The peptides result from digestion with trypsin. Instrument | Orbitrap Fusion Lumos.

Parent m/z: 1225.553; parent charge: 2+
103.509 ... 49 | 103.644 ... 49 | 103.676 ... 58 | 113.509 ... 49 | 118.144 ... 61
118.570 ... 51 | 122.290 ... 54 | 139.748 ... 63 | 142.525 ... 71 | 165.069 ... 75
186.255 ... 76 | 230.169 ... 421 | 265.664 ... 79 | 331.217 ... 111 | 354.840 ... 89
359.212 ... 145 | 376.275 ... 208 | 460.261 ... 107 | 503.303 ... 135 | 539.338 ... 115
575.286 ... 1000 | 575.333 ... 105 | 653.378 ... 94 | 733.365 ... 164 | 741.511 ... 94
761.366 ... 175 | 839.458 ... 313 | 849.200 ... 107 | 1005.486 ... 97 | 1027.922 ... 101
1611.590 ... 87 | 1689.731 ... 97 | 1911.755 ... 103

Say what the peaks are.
{"376.275": "y1", "539.338": "y2", "653.378": "y3", "839.458": "y4", "1689.731": "y11", "359.212": "b1", "460.261": "b2", "575.286": "b3", "761.366": "b4", "1005.486": "b6", "1911.755": "b13", "331.217": "a1", "733.365": "a4", "230.169": "cleaved tag"}

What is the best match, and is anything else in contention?
(+229.16)-ETDWPFC(+57.02)SDEDWNYK(+229.16)
Estimated probability: 99%
Competing matches: none close

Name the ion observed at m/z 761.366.
The ion at m/z 761.366 is b4, corresponding to the first 4 residues (ETDW), charge 1+.

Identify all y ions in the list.
y1, y2, y3, y4 and y11.

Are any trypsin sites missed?
None.

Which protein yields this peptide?
Fibrinogen alpha chain (FGA, A0ABI7Z0H7), residues 49 to 63.